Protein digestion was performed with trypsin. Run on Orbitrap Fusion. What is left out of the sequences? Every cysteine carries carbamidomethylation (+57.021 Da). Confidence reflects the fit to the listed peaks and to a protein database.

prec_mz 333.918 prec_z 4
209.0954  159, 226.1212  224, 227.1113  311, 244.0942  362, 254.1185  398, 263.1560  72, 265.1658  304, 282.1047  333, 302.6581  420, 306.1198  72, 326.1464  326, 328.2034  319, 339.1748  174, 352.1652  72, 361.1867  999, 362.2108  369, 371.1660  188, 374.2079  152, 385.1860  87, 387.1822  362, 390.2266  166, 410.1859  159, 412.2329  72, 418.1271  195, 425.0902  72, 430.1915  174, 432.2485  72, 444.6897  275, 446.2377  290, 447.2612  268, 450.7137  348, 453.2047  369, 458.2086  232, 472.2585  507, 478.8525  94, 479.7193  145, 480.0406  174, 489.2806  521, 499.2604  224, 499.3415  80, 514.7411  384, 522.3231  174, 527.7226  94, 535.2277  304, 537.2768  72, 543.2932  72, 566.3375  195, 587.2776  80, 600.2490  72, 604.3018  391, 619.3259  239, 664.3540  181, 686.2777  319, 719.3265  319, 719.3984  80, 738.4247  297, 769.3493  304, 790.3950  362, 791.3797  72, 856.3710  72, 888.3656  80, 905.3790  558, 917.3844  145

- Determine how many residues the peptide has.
  Number of residues: 11.

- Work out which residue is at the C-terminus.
  R, that is, arginine.

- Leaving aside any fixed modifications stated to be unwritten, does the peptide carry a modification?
  No modification to report.

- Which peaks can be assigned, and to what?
  302.66 y5(2+), 361.19 y3, 387.18 y7-17(2+), 430.19 internal-KDAD, 444.69 y8-17(2+), 453.20 y8(2+), 472.26 y4-17, 489.28 y4, 543.29 b4, 587.28 y5-17, 604.30 y5, 719.33 y6, 888.37 y8-17, 905.38 y8

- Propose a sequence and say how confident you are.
  IWKDADDKGER
Reliability: 0.99

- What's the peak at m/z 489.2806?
  The ion y4 gives the peak at m/z 489.2806; it corresponds to the last 4 residues (KGER), charge 1+.